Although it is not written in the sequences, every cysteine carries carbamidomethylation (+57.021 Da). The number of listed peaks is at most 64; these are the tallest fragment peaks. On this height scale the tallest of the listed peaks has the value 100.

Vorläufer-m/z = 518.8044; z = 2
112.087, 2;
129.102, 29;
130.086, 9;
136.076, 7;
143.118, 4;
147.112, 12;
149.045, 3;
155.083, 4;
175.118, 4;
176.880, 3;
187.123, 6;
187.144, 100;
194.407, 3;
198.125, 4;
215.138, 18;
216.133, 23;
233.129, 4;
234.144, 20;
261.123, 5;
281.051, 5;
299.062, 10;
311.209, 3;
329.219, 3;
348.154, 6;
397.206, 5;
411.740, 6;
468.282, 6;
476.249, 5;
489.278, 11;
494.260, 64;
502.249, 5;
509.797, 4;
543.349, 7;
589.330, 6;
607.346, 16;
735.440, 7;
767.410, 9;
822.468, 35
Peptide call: TLSKIPYSK (firm, 99%)
Modifications: none; Calculated mass: 1035.5964 Da; Bonds covered: 8 of 8; Precursor neutral mass: 1035.594 Da; Stretches of unproven order: none
Assignments:
112.087, 2 n/a;
129.102, 29 y1-18;
130.086, 9 y1-17;
136.076, 7 immonium Y;
143.118, 4 n/a;
147.112, 12 y1;
149.045, 3 n/a;
155.083, 4 n/a;
175.118, 4 n/a;
176.880, 3 n/a;
187.123, 6 n/a;
187.144, 100 a2;
194.407, 3 n/a;
198.125, 4 n/a;
215.138, 18 b2;
216.133, 23 y2-18;
233.129, 4 PY-28 internal;
234.144, 20 y2;
261.123, 5 PY internal;
281.051, 5 n/a;
299.062, 10 n/a;
311.209, 3 LSK-18 internal;
329.219, 3 LSK internal;
348.154, 6 PYS internal;
397.206, 5 y3;
411.740, 6 y7^2;
468.282, 6 y8^2;
476.249, 5 y4-18;
489.278, 11 n/a;
494.260, 64 y4;
502.249, 5 n/a;
509.797, 4 precursor-18^2;
543.349, 7 b5;
589.330, 6 y5-18;
607.346, 16 y5;
735.440, 7 y6;
767.410, 9 n/a;
822.468, 35 y7

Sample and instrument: The study asks how the CCCH zinc finger protein MD3 controls male gametocyte development in Plasmodium falciparum. Proximity labelling (BioID) of MD3 in gametocytes, followed by mass spectrometry of the biotinylated proteins, was used to map its interaction network. Sample conditions: organism: Plasmodium falciparum. Cleaved with trypsin. The fragments were produced by HCD.